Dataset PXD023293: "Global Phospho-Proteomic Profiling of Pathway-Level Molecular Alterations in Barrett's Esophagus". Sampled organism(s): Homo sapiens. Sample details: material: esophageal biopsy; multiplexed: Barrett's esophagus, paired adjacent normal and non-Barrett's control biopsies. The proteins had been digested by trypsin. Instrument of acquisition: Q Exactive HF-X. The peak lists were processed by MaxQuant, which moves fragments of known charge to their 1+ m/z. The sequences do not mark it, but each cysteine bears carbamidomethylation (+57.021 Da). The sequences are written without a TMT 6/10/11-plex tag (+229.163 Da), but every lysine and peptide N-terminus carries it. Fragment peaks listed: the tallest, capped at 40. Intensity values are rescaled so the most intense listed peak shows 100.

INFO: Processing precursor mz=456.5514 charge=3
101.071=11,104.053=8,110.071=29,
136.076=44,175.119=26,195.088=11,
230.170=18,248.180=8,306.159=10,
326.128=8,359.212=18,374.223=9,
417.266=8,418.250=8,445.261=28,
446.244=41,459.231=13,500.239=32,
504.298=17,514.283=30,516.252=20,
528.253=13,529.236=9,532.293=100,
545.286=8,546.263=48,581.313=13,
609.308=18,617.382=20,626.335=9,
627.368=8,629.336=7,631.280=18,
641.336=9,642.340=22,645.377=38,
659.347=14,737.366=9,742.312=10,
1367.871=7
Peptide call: ESYQMGHMR (confidence 99%)
Mods: only the fixed ones
Calculated monoisotopic mass: 1366.6325 Da
Share of listed intensity explained: 41%
Protein match: Disintegrin and metalloproteinase domain-containing protein 10 (ADAM10, O14672)
Species: Homo sapiens
Residues the ladder does not order: G6-H7
Annotation: 136.08 (imm(Y)); 446.24 (b2); 500.24 (y4); 110.07 (imm(H)); 175.12 (y1); 609.31 (b3); 230.17 (cleaved tag); 359.21 (b1); 631.28 (y5); 581.31 (a3); 101.07 (imm(Q)); 306.16 (y2); 742.31 (y6-17); 737.37 (b4); 418.25 (a2); 326.13 (internal MGH); 104.05 (imm(M))